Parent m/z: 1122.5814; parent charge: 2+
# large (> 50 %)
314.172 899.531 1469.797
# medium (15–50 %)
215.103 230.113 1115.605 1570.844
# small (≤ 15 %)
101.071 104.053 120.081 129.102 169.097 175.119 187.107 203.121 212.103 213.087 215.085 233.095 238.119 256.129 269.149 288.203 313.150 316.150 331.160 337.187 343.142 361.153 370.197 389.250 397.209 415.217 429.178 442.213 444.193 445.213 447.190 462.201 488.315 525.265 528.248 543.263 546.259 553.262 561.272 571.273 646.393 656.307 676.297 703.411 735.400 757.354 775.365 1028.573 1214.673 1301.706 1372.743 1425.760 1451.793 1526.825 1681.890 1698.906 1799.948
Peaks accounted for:
389.25: y3 +T(fo)IK
488.32: y4 +V
646.39: y6 +GT
703.41: y7 +G
899.53: y9 +PV
1028.57: y10 +E
1115.61: y11 +S
1214.67: y12 +V
1301.71: y13 +S
1372.74: y14 +A
1469.80: y15 +P
735.40: y15^2
1570.84: y16 +T
1698.91: y17 +Q
1799.95: y18 +T
215.10: b2 +DV
314.17: b3 +V
445.21: b4 +M
546.26: b5 +T
775.37: b7 +QT
129.10: y1-18
1451.79: y15-18
1681.89: y17-17
528.25: b5-18
656.31: b6-18
757.35: b7-18
187.11: a2
169.10: PA internal
212.10: TQ-18 internal
215.09: MT-18 internal
230.11: TQ internal
233.10: MT internal
238.12: PAS-18 internal
256.13: PAS internal
316.15: VSE internal
571.27: PASVSE internal
101.07: immonium Q
104.05: immonium M
Top candidate: DVVMTQTPASVSEPVGGTVT(fo)IK
How sure: good
Elemental formula: C96H162N24O35S | Explained intensity: 81% | Observed mass: 2243.148 Da | Residues the ladder does not order: D1-V2, P14-V15, G17-T18, T20-K22

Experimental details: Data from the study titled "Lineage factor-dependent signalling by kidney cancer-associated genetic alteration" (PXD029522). Sample source (organism): Homo sapiens. Experimental condition: material: cells; health: clear cell renal cell carcinoma; treatment: anti-HIF2A pull-down. Digested with trypsin. Mass spectrometer: Q Exactive. Fragmentation method: HCD.